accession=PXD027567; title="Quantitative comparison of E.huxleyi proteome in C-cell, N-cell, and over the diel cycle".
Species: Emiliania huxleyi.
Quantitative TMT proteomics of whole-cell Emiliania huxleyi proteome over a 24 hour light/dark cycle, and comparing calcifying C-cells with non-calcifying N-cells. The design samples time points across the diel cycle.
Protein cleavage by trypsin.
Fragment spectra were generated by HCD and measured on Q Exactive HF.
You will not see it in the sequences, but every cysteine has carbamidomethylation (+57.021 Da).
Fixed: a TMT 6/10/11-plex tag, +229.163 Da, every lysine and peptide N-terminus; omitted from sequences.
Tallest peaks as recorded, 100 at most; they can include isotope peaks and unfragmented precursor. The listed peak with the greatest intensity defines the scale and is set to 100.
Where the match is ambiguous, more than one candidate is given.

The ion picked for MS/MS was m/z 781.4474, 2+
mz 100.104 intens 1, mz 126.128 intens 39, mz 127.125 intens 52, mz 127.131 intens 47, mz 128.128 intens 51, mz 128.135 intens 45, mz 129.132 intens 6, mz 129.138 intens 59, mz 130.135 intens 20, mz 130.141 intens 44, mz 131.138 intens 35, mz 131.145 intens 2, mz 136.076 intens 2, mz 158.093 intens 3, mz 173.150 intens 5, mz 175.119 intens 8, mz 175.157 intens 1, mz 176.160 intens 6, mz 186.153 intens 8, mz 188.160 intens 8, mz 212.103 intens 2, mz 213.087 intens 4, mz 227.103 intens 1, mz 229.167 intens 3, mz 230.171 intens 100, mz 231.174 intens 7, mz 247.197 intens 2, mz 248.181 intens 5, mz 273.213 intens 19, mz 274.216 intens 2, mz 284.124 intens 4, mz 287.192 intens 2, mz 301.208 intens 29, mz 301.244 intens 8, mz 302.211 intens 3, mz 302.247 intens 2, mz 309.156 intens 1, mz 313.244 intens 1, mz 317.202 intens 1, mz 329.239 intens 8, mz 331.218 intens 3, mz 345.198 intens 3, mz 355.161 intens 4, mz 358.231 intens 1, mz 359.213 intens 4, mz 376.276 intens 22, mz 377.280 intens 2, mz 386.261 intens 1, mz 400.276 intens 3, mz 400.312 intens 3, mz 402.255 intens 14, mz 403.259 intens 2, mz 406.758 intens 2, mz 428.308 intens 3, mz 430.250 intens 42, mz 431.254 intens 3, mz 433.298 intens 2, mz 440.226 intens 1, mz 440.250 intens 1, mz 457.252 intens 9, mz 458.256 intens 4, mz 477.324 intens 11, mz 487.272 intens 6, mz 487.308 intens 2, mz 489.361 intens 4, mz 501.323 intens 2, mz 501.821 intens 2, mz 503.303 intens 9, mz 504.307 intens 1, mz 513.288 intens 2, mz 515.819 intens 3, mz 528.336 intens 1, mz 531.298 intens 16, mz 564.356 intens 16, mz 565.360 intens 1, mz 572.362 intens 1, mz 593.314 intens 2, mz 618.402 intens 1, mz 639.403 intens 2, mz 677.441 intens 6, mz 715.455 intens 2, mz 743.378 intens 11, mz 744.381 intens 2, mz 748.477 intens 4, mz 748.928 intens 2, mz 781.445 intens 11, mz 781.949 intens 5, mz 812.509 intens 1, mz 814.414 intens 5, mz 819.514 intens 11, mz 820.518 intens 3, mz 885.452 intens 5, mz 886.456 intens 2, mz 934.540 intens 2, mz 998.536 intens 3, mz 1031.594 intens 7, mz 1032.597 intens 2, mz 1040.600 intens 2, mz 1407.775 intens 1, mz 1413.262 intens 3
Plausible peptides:
1. AETPDAALSTK (firm, 99%)
Formula: C62[13C]8H118N14[15N]2O23
Calculated monoisotopic mass: 1560.8765 Da
Mass error: +2.4 ppm
Explained intensity: 84%
Bonds covered: 10 of 10
Order taken from the database: none
Peak labels:
376.276	y1
477.324	y2
564.356	y3
677.441	y4
748.477	y5
819.514	y6
934.540	y7
1031.594	y8
301.208	b1
430.250	b2
531.298	b3
743.378	b5
814.414	b6
885.452	b7
998.536	b8
513.288	b3-H2O
273.213	a1
402.255	a2
503.303	a3
781.445	precursor++
213.087	internal PD
284.124	internal PDA
355.161	internal PDAA
230.171	whole tag
126.128	reporter
127.125	reporter
127.131	reporter
128.128	reporter
128.135	reporter
129.132	reporter
129.138	reporter
130.135	reporter
130.141	reporter
131.138	reporter
131.145	reporter
231.174	whole tag M+1
274.216	a1 M+1
302.211	b1 M+1
377.280	y1 M+1
403.259	a2 M+1
431.254	b2 M+1
504.307	a3 M+1
565.360	y3 M+1
744.381	b5 M+1
781.949	precursor++ M+1
820.518	y6 M+1
886.456	b7 M+1
1032.597	y8 M+1